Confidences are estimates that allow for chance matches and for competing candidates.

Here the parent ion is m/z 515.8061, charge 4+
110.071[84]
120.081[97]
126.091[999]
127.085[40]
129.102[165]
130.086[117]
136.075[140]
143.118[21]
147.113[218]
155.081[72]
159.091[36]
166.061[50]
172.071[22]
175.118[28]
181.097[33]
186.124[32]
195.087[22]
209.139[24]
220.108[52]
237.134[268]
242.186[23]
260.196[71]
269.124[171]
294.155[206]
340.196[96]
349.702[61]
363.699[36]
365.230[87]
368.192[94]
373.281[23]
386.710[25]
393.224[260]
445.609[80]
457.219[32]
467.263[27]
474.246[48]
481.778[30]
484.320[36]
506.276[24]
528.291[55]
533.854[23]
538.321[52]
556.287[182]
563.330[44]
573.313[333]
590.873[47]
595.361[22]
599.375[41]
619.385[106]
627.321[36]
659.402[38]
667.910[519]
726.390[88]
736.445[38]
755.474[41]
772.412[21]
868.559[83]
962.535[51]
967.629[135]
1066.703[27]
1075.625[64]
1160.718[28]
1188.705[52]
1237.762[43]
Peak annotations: 126.091 -> imm. K(ac)-NH3, 667.910 -> y12++, 237.134 -> b2, 393.224 -> b4, 147.113 -> y1, 294.155 -> b3, 556.287 -> b5, 269.124 -> internal-PGN, 129.102 -> y1-H2O, 136.075 -> imm. Y, 967.629 -> y8, 130.086 -> y1-NH3, 619.385 -> y11++, 368.192 -> internal-PGNV, 726.390 -> b6, 365.230 -> a4, 110.071 -> imm. H, 868.559 -> y7, 445.609 -> y12+++, 155.081 -> internal-PG, 260.196 -> y2, 528.291 -> a5, 590.873 -> y10++, 1237.762 -> y11, 755.474 -> y6, 599.375 -> y5, 127.085 -> internal-PG-CO, 659.402 -> y12-NH3++, 363.699 -> b6++, 484.320 -> y8++, 457.219 -> internal-HGVY, 467.263 -> internal-PGNVV, 1066.703 -> y9, 209.139 -> a2, 373.281 -> y3, 533.854 -> y9++, 242.186 -> y2-H2O, 172.071 -> internal-GN, 195.087 -> internal-HG, 143.118 -> imm. K(ac)
Proposed peptide: VHGVYK[+42.0106]PGNVVLRPELLK [99%]
Modified residues: acetylation on K6 | Chemical formula: C96H158N26O24 | Calculated mass: 2059.1942 Da | Error: +0.5 ppm | Explained intensity: 78% | Bonds covered: 15 of 17 | Organism: Streptomyces coelicolor | Measured neutral mass: 2059.195 Da | Specificity: one end was not made by the enzyme

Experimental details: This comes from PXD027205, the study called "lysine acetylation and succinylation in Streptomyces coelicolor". Taxon: Streptomyces coelicolor. The study maps lysine acetylation and succinylation in Streptomyces coelicolor and tests how deleting the sirtuin-type deacylases CobB1 and CobB2 changes them. Wild type was profiled for the acetylome, and wild type, ∆SccobB1 and ∆SccobB2 were quantified in three biological replicates after antibody enrichment of acetylated or succinylated peptides. Sample details: strain: M145; material: mycelium cells; medium: TSB with 50 mM glucose; time: log phase, 2 days. Digestion was done with trypsin. These are HCD spectra acquired on Q Exactive HF-X.